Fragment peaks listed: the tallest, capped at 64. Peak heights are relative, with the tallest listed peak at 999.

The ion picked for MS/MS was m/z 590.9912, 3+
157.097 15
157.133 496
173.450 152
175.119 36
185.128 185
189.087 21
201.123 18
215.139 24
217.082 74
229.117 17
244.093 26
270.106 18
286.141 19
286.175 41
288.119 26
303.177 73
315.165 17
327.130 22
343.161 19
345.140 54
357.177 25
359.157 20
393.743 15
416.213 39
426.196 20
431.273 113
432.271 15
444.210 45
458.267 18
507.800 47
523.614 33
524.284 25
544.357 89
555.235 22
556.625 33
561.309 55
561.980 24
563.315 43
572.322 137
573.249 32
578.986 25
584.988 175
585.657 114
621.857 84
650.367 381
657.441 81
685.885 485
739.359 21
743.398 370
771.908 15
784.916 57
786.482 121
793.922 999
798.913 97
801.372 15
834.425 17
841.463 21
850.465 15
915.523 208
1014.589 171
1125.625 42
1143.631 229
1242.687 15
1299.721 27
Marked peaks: 157.097 is internal GV; 157.133 is a2; 175.119 is y1; 185.128 is b2; 189.087 is internal TD-CO; 201.123 is internal VE-CO; 215.139 is internal LT; 217.082 is internal TD; 229.117 is internal VE; 244.093 is internal DAG; 270.106 is internal TDA-H2O; 286.141 is internal GVE; 286.175 is b3; 288.119 is internal TDA; 303.177 is y2; 343.161 is internal DAGV; 345.140 is internal TDAG; 357.177 is internal AGVE; 393.743 is y6(2+); 431.273 is y3; 458.267 is y7(2+); 507.800 is y8(2+); 544.357 is y4; 563.315 is y9-H2O(2+); 572.322 is y9(2+); 584.988 is precursor-H2O(3+); 621.857 is y10(2+); 650.367 is y11(2+); 657.441 is y5; 685.885 is y12(2+); 739.359 is b8-H2O; 743.398 is y13(2+); 784.916 is y14-H2O(2+); 786.482 is y6; 793.922 is y14(2+); 841.463 is y15-H2O(2+); 850.465 is y15(2+); 915.523 is y7; 1014.589 is y8; 1125.625 is y9-H2O; 1143.631 is y9; 1299.721 is y11
Peptide call: ALTDAGVEVEELLKQR (0.99)
Modifications: none | Molecular formula: C76H131N21O27 | Calculated mass: 1769.9523 Da | Precursor mass error: -0.3 ppm | Intensity explained: 86% | Bond coverage: 15 of 15 | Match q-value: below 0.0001 | Protein: D-galactose/methyl-galactoside binding periplasmic protein MglB (ABID13_000051, A0A3E2VFC3) | Position in protein: 236-251 | Neutral mass: 1769.952 Da | Order not fixed by the main ion series: none

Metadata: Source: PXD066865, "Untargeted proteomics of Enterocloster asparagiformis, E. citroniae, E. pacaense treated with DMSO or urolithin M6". Sample details: material: cell lysate; treatment: vehicle (DMSO); time: 4 h. The digesting enzyme was trypsin. MS instrument: Orbitrap Fusion.